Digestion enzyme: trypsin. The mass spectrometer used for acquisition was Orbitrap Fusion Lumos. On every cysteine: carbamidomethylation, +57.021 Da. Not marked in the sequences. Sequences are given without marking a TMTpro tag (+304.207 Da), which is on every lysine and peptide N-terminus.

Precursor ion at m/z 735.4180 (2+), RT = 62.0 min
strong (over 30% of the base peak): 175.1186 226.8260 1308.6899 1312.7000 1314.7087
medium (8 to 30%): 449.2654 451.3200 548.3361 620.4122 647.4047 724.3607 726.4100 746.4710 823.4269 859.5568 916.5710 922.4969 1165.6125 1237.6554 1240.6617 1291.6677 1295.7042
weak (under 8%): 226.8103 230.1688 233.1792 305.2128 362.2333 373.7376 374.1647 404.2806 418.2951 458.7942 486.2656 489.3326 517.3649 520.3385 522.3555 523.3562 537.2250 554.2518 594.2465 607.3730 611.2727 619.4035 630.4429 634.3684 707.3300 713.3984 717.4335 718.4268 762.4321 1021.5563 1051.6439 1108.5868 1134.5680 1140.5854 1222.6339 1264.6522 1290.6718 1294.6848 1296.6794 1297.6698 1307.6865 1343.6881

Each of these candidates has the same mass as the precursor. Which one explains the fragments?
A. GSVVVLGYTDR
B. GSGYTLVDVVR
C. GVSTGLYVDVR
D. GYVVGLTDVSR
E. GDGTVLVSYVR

A fits best. Number of matched b and y ions: 16 for A, 6 for B, 6 for C, 4 for D and 4 for E.

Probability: 99%
Marked peaks: y1 = 175.12; b5 = 746.47; b4 = 647.40; b3 = 548.34; b6 = 859.56; y7 = 823.43; parent-H2O 2+ = 726.41; b10 = 1295.70; y8 = 922.50; y6 = 724.36; b7 = 916.57; b2 = 449.27; y5 = 611.27; cleaved tag = 305.21; y10 = 1108.59; a4 = 619.40; y9 = 1021.56; b1 = 362.23; y6-NH3 = 707.33; y3-NH3 = 374.16; a3 = 520.34; y4-NH3 = 537.23; y4 = 554.25; y5-NH3 = 594.25